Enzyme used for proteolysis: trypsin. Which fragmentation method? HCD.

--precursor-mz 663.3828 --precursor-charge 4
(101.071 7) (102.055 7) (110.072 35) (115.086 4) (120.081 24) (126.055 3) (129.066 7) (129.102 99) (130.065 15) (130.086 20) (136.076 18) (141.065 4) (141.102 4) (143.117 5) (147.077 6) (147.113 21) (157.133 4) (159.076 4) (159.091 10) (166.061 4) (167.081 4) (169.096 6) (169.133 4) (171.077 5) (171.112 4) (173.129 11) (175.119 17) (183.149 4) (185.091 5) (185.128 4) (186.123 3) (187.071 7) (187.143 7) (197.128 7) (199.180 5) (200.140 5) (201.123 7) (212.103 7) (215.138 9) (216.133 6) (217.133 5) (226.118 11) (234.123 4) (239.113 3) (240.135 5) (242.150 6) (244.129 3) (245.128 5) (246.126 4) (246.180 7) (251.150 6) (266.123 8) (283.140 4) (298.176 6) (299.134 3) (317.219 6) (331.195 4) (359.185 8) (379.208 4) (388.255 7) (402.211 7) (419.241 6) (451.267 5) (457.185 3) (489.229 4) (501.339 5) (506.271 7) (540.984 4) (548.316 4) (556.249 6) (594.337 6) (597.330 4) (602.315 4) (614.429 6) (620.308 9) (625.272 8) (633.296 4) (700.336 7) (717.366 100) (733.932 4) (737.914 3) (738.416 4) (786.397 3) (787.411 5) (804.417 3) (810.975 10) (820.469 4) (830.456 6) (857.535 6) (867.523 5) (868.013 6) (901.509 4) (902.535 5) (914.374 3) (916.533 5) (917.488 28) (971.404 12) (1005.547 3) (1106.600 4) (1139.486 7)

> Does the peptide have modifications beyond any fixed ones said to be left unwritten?
Negative.

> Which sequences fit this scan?
SSKGELTTLIHQLQEKDKLLAAVK
Probability: 0.99

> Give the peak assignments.
147.113 y1 +K | 246.180 y2 +V | 317.219 y3 +A | 388.255 y4 +A | 501.339 y5 +L | 614.429 y6 +L | 857.535 y8 +DK | 810.975 y14^2+ | 540.984 y14^3+ | 867.523 y15^2+ +I | 489.229 b5 | 602.315 b6 +L | 804.417 b8 +TT | 917.488 b9 +L | 129.102 y1-H2O | 130.086 y1-NH3 | 733.932 y13-NH3^2+ | 786.397 b8-H2O | 147.077 a2 | 242.150 int(AAV) | 379.208 int(IHQ) | 101.071 immonium Q | 102.055 immonium E | 110.072 immonium H

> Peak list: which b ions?
b5, b6, b8 and b9.

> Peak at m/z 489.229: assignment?
The m/z 489.229 peak is b5, meaning the first 5 residues (SSKGE), charge 1+.

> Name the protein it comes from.
Kinectin (KTN1, Q86UP2), residues 322 to 345.